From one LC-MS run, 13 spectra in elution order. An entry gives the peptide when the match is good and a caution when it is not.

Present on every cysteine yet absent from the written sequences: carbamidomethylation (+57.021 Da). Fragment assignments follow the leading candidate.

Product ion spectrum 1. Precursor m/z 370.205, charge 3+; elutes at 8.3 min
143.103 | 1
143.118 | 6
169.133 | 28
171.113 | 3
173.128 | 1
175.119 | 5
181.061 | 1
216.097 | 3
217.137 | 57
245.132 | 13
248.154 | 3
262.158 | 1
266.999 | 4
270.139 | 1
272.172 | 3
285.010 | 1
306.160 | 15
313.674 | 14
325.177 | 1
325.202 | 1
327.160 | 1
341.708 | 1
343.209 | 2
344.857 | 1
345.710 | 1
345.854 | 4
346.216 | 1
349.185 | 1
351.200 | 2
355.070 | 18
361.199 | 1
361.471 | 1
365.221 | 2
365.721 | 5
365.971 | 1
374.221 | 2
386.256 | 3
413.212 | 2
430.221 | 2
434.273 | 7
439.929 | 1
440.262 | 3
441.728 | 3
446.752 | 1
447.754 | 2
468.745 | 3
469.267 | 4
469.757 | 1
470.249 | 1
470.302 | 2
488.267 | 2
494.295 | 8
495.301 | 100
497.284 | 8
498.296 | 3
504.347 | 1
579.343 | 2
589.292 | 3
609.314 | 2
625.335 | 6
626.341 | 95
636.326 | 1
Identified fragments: -
Putative peptide: not identified

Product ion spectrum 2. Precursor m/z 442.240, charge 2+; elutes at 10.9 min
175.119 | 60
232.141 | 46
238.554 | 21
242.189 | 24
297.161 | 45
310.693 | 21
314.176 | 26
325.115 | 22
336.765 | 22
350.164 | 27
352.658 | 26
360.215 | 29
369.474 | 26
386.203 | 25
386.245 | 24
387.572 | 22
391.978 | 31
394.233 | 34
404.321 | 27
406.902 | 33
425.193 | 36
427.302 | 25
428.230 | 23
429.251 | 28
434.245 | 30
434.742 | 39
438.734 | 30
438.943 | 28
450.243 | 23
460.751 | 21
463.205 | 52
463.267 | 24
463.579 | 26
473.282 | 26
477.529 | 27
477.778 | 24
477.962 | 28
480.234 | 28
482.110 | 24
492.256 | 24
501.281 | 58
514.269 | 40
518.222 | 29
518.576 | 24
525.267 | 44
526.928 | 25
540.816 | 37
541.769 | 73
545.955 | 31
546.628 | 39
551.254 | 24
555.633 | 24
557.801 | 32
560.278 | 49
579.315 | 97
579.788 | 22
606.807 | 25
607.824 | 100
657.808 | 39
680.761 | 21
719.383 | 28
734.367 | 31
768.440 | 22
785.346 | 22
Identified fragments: -
Putative peptide: unknown

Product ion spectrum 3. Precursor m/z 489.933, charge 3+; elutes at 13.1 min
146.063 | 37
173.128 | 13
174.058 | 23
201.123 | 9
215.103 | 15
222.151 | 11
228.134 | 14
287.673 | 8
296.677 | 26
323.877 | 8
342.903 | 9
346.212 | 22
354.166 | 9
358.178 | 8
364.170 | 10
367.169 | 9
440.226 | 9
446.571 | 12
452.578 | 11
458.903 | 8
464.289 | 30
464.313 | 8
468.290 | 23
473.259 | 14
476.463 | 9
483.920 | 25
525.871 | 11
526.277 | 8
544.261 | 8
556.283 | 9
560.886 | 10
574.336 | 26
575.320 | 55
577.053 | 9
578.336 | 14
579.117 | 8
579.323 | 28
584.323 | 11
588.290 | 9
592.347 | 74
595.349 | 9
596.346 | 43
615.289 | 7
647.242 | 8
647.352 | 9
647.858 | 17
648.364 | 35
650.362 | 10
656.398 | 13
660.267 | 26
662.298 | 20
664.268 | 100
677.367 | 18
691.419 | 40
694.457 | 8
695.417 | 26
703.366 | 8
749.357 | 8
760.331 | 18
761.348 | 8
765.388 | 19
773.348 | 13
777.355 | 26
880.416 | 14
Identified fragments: -
Putative peptide: none found

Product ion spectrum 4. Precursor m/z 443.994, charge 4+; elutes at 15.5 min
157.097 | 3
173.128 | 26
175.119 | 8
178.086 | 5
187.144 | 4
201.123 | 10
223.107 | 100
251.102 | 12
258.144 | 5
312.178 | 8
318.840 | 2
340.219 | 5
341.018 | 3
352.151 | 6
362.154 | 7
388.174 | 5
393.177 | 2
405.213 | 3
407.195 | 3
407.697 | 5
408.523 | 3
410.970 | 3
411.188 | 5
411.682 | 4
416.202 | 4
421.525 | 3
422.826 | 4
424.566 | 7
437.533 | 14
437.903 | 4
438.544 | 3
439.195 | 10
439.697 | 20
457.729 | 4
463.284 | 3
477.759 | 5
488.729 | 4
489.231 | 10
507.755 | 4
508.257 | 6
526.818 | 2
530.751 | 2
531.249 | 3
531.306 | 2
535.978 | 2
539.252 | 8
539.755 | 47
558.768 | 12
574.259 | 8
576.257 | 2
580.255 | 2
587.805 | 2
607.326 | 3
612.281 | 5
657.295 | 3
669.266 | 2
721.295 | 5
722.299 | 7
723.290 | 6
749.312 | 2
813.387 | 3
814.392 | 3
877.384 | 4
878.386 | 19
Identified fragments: -
Putative peptide: no confident match

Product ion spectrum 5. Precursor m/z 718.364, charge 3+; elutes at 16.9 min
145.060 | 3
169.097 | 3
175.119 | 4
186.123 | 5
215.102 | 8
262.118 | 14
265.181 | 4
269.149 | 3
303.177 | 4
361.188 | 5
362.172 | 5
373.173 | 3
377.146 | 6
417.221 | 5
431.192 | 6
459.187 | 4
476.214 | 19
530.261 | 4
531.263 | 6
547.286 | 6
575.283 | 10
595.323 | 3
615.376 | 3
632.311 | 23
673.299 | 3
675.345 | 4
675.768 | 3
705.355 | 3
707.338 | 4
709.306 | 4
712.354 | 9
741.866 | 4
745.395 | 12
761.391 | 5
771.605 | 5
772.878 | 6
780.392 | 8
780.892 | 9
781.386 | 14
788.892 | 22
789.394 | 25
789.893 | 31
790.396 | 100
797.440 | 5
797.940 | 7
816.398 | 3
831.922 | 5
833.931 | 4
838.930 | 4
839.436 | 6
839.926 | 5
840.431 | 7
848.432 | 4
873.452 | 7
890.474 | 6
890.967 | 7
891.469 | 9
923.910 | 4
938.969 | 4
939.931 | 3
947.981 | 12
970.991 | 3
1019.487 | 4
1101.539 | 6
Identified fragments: -
Putative peptide: no reliable match

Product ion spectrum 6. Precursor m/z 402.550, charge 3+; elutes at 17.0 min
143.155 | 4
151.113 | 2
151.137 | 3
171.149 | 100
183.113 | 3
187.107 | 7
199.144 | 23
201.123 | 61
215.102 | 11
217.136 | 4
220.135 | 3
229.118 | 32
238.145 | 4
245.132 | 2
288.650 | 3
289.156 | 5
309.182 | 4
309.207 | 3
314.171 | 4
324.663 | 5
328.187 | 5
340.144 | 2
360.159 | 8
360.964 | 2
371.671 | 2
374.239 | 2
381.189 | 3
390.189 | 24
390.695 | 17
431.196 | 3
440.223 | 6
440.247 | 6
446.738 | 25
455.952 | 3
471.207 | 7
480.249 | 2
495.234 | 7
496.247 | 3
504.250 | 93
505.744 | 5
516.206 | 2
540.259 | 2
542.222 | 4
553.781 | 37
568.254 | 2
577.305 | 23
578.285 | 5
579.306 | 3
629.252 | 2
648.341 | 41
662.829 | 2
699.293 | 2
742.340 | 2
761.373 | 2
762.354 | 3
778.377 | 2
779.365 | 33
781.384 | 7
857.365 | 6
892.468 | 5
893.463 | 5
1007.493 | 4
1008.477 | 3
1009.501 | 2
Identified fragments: y1+ +K(+4) at 151.137; y3+ +AS at 309.207; y4+ +M at 440.247; y5+ +H at 577.305; y5++ at 289.156; y6+ +A at 648.341; y8+ +LM at 892.468; y8++ at 446.738; y9+ +D at 1007.493; y9++ at 504.250; y10++ +V at 553.781; b2+ +VV at 199.144; b3+ +D at 314.171; y7-H2O+ at 761.373; y7-NH3+ at 762.354; y7-H2O++ at 381.189; a2+ at 171.149; internal-VD-CO at 187.107; internal-DL-CO at 201.123; internal-VD at 215.102; internal-LM-CO at 217.136; internal-DL at 229.118; internal-LM at 245.132; internal-VDL at 328.187; internal-MAH at 340.144; internal-DLM at 360.159; internal-DLMA at 431.196
Putative peptide: VVDLMAHMASK(+4)
Estimated probability: 99%

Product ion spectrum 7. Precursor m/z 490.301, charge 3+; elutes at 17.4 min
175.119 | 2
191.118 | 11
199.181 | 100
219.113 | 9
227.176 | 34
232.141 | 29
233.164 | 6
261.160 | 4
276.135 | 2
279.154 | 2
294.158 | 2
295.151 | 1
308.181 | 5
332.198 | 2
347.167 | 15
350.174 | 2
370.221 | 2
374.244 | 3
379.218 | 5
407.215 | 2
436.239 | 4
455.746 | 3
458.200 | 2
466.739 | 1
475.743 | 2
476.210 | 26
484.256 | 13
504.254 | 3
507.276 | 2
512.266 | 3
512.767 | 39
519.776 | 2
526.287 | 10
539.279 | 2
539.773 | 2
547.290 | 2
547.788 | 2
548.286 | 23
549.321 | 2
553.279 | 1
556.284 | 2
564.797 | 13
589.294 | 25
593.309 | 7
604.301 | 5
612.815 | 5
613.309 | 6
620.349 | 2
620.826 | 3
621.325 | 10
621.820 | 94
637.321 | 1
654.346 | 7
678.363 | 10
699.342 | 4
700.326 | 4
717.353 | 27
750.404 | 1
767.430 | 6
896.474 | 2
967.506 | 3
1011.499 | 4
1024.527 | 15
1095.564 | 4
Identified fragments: -
Putative peptide: no reliable match

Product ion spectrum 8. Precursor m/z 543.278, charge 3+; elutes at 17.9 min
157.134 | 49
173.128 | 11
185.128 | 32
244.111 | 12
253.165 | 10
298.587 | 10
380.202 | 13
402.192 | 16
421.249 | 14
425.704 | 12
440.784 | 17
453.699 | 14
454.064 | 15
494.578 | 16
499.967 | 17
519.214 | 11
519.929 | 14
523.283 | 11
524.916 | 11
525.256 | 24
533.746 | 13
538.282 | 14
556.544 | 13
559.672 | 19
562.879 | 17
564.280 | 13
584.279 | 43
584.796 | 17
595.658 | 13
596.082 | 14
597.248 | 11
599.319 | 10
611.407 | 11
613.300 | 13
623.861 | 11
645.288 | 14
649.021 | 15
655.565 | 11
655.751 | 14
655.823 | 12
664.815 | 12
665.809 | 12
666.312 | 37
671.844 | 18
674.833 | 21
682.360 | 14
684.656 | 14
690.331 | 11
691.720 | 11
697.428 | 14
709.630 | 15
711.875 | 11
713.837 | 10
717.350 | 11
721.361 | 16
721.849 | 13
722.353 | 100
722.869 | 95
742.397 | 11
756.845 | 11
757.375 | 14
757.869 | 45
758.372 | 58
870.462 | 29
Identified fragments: y3+ +CSK(+8) at 402.192; y6+ +LNI at 742.397; y7+ +Q at 870.462; y9++ +CH at 584.279; y10++ +Y at 665.809; y11++ +L at 722.353; y12++ +A at 757.869; b2+ +IA at 185.128; b6+ at 758.372; y11-NH3++ at 713.837; a2+ at 157.134
Putative peptide: IALYCHQLNICSK(+8)
Estimated probability: 99%

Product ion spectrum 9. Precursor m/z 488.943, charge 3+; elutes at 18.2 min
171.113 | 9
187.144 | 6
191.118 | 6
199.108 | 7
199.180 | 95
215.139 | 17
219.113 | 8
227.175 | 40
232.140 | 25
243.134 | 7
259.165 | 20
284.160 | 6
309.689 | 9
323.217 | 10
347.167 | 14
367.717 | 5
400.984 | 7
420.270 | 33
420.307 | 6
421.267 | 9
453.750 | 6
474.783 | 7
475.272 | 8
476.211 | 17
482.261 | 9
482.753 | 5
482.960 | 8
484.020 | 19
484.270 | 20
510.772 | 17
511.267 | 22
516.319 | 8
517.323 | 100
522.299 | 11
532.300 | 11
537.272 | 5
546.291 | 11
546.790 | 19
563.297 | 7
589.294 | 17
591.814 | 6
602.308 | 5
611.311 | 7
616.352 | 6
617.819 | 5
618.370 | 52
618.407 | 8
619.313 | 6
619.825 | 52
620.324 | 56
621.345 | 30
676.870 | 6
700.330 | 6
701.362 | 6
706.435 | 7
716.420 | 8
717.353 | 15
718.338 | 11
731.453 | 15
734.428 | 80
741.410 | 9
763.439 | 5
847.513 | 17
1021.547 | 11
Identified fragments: -
Putative peptide: unknown

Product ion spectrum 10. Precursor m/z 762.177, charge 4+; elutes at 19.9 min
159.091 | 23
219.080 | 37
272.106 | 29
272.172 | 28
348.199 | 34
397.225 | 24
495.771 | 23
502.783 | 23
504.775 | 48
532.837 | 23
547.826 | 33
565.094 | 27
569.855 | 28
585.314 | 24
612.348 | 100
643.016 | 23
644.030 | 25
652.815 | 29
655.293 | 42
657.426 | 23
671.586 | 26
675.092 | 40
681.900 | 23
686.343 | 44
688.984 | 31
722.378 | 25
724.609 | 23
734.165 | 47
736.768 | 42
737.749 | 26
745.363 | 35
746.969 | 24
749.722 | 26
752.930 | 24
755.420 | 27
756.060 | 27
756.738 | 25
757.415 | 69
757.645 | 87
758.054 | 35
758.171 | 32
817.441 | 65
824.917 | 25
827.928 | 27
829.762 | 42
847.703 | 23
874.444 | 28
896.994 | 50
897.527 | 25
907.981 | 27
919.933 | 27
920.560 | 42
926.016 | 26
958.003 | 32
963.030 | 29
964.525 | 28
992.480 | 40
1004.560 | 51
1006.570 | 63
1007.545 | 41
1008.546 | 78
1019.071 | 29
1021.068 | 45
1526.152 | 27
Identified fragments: -
Putative peptide: none found

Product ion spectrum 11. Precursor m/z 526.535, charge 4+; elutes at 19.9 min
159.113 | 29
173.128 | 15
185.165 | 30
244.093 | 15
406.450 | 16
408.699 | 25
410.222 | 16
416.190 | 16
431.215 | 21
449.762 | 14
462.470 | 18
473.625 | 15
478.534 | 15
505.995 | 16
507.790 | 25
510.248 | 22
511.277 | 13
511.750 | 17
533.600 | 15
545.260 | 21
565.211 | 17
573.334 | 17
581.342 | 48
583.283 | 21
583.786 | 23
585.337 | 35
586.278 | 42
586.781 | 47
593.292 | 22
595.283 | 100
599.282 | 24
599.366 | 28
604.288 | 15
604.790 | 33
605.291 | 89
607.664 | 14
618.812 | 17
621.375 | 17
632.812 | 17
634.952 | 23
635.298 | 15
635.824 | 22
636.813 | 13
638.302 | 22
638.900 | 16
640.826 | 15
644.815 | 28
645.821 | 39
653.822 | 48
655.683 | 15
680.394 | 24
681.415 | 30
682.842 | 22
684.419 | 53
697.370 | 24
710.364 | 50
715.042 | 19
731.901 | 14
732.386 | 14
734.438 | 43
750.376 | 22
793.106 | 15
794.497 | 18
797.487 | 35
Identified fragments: y5+ at 585.337; y7+ +LV at 797.487; b10++ at 510.248; b12++ +ST at 604.288; b13++ +V at 653.822; b14++ +L at 710.364; b12-H2O++ at 595.283; b13-H2O++ at 644.815; a2+ at 173.128; internal-ETVT at 431.215
Putative peptide: LSGGHSLHETSTVLVETVTK(+8)
Estimated probability: 60%

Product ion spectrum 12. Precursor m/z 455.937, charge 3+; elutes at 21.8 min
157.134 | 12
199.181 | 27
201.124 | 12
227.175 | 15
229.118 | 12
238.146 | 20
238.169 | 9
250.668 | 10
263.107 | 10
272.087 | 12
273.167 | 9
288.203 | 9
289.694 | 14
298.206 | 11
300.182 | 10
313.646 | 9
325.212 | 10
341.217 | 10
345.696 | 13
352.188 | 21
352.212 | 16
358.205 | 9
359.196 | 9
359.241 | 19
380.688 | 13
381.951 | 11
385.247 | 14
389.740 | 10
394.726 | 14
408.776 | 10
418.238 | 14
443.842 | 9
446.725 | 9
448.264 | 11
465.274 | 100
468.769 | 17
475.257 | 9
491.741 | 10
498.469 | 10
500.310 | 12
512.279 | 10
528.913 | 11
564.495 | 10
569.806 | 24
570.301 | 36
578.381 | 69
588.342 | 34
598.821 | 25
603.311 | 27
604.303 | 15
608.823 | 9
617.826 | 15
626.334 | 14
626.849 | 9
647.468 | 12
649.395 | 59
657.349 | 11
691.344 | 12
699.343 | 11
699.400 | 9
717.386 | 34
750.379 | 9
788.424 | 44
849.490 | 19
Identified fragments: -
Putative peptide: none found

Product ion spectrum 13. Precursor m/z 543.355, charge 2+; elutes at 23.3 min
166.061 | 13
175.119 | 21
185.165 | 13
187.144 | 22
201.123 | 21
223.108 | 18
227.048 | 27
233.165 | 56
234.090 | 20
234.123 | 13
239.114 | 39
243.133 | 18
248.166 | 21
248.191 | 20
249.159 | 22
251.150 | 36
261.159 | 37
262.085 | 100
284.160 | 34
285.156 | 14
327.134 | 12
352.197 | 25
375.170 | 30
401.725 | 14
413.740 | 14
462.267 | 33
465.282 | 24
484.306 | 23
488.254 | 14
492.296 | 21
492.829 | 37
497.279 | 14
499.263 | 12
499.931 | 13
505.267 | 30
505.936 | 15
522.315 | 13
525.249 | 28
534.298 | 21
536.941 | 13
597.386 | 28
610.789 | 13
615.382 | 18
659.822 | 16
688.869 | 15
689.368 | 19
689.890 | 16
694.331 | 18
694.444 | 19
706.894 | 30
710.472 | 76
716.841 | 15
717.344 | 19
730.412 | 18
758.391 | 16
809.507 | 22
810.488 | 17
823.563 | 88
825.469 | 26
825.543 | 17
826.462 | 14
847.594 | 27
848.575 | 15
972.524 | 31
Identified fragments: y2+ +PK(+4) at 248.191; y7+ at 847.594; y8++ +H at 492.829; b2+ +TH at 239.114; b3+ +I at 352.197; b4+ +L at 465.282
Putative peptide: THILLFLPK(+4)
Estimated probability: 50%

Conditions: The sample is from Homo sapiens. Recorded for this sample: treatment: vehicle (DMSO). The proteins underwent trypsin digestion. Instrument: Orbitrap Fusion Lumos (fragmentation by HCD).